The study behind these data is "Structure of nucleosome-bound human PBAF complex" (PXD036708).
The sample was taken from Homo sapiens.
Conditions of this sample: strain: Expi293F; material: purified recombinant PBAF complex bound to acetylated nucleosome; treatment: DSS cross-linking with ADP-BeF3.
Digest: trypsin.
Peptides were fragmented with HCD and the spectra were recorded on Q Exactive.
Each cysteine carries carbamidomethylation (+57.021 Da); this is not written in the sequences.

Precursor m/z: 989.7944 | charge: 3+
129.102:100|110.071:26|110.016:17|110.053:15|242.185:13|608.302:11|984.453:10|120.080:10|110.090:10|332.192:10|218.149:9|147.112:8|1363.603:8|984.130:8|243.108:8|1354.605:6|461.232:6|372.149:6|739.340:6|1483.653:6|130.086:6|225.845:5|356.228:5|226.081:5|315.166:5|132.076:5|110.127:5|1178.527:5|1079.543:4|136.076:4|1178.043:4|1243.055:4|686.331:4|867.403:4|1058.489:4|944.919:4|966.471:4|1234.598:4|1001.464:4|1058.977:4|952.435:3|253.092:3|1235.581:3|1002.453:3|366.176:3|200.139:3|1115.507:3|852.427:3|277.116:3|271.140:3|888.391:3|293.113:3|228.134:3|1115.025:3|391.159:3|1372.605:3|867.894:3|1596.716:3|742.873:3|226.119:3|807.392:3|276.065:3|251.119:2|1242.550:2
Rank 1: LKNQEYETLDHLECDLNLMFENAK
Reliability: 99%
Lower-ranked matches: none
Modifications: only the fixed ones | Formula: C128H199N33O44S2 | Error: -5.9 ppm | Share of listed intensity explained: 76% | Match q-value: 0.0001 | Protein match: Protein polybromo-1 (PBRM1, Q86U86) | Position in protein: 437-460 | Organism: Homo sapiens | Measured neutral mass: 2966.361 Da | Residues whose order the peaks leave open: L1-K2, Y6-D10, C14-D15
Labelled peaks:
| m/z | ion |
|---|---|
| 147.112 | y(1) |
| 218.149 | y(2) |
| 332.192 | y(3) |
| 461.232 | y(4) |
| 608.302 | y(5) |
| 739.340 | y(6) |
| 852.427 | y(7) |
| 966.471 | y(8) |
| 1079.543 | y(9) |
| 1354.605 | y(11) |
| 1483.653 | y(12) |
| 1596.716 | y(13) |
| 867.403 | y(14) 2+ |
| 1178.043 | y(19) 2+ |
| 1242.550 | y(20) 2+ |
| 1363.603 | y(22) 2+ |
| 242.185 | b(2) |
| 356.228 | b(3) |
| 1234.598 | b(10) |
| 686.331 | b(11) 2+ |
| 742.873 | b(12) 2+ |
| 807.392 | b(13) 2+ |
| 944.919 | b(15) 2+ |
| 1001.464 | b(16) 2+ |
| 1058.489 | b(17) 2+ |
| 1115.025 | b(18) 2+ |
| 129.102 | y(1)-H2O |
| 130.086 | y(1)-NH3 |
| 200.139 | y(2)-H2O |
| 315.166 | y(3)-NH3 |
| 984.130 | precursor-NH3 3+ |
| 228.134 | int. LN |
| 243.108 | int. NQ |
| 253.092 | int. DH |
| 276.065 | int. CD |
| 277.116 | int. FE |
| 293.113 | int. EY |
| 366.176 | int. LDH |
| 372.149 | int. NQE |
| 391.159 | int. FEN |
| 110.071 | imm H |
| 120.080 | imm F |
| 136.076 | imm Y |
| 1243.055 | y(20) 2+ isotope |